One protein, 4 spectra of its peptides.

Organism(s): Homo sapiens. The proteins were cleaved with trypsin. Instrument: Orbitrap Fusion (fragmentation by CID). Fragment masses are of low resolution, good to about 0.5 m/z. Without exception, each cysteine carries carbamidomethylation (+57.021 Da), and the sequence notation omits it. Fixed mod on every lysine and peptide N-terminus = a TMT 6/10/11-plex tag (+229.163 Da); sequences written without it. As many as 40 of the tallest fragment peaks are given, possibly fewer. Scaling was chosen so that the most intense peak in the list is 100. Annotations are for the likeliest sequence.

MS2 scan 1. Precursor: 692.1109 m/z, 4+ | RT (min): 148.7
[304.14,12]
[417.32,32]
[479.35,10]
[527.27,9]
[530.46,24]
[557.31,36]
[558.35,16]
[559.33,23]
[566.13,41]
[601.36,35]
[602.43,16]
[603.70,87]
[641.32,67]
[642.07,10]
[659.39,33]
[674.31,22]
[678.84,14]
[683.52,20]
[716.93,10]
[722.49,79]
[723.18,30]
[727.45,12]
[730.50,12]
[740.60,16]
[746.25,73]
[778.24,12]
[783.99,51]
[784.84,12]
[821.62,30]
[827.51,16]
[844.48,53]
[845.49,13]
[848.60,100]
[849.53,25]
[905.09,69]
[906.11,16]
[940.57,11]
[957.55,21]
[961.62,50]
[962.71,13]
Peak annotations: y2 (304.14), y3 (417.32), y8²⁺ (479.35), y4 (530.46), y5 (601.36), y5 M+1 (602.43), b11²⁺ (727.45), y6 (730.50), y13²⁺ (778.24), y7-NH3 (827.51), y7 (844.48), y7 M+1 (845.49), b13²⁺ (848.60), b14²⁺ (905.09), y8-NH3 (940.57), y8 (957.55), b15²⁺ (961.62)
Rank 1: VVDASEDEHELNQLLNEALLER (prob. 99%)

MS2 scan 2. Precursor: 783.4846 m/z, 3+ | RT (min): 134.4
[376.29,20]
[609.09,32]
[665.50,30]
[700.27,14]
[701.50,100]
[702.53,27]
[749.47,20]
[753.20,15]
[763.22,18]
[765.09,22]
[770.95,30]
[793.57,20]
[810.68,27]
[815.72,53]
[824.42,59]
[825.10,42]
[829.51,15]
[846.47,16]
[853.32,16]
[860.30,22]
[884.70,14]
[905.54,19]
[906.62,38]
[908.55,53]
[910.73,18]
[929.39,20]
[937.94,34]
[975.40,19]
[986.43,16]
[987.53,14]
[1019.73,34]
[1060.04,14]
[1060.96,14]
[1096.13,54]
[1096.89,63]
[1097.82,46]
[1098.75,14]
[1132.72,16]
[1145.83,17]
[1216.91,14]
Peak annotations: y1 (376.29), y7²⁺ (609.09), y8²⁺ (665.50), y4 (701.50), y4 M+1 (702.53), b5 (793.57), b11-H2O²⁺ (815.72), b11²⁺ (824.42), y11²⁺ (860.30), b6 (906.62), y12²⁺ (910.73), b13²⁺ (937.94), y13²⁺ (975.40), b7 (1019.73), b8 (1132.72), y6 (1145.83), y7 (1216.91)
Rank 1: GIETYLIIASKPEVK (prob. 99%)

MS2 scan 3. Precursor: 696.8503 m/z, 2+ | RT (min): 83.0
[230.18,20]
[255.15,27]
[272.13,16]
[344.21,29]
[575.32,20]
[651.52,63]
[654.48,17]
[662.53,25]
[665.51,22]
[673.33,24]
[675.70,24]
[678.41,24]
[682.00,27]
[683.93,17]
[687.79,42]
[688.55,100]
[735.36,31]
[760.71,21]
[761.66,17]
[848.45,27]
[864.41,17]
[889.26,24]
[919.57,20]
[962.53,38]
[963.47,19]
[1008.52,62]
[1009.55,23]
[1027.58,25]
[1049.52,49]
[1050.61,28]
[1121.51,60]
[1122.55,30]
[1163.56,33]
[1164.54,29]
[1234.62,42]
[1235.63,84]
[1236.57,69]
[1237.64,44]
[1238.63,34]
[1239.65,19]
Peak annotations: y2-NH3 (255.15), y2 (272.13), b1 (344.21), b4 (575.32), parent-H2O²⁺ (687.79), b5 (735.36), b6 (848.45), y8 (962.53), y8 M+1 (963.47), b7 (1008.52), b7 M+1 (1009.55), y9 (1049.52), y9 M+1 (1050.61), b8 (1121.51), b8 M+1 (1122.55)
Rank 1: NSGSCLCLPR (prob. 99%)

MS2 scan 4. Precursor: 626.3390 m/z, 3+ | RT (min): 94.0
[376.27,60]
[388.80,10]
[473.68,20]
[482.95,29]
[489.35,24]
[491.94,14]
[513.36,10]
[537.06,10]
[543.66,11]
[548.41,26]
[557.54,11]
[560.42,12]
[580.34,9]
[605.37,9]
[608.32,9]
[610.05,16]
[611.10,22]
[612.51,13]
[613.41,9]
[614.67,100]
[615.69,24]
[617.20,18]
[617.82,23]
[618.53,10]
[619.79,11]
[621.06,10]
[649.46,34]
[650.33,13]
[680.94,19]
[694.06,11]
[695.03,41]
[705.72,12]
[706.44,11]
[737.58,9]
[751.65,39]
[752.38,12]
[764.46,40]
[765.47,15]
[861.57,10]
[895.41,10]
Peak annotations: y1 (376.27), y2 (489.35), b7²⁺ (491.94), b8²⁺ (557.54), b9²⁺ (614.67), y3 (649.46), y3 M+1 (650.33), b10²⁺ (695.03), y10²⁺ (706.44), b11²⁺ (751.65), y4 (764.46), y4 M+1 (765.47), y5 (895.41)
Rank 1: VHISQSTMDCLK (prob. 99%)

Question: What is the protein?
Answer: Adenylate cyclase type 3 (ADCY3, O60266).

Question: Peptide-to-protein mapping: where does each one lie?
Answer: NSGSCLCLPR (42-51), VHISQSTMDCLK (454-465), GIETYLIIASKPEVK (486-500), VVDASEDEHELNQLLNEALLER (576-597).

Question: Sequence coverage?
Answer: 5%, that is 59 of 1144 residues.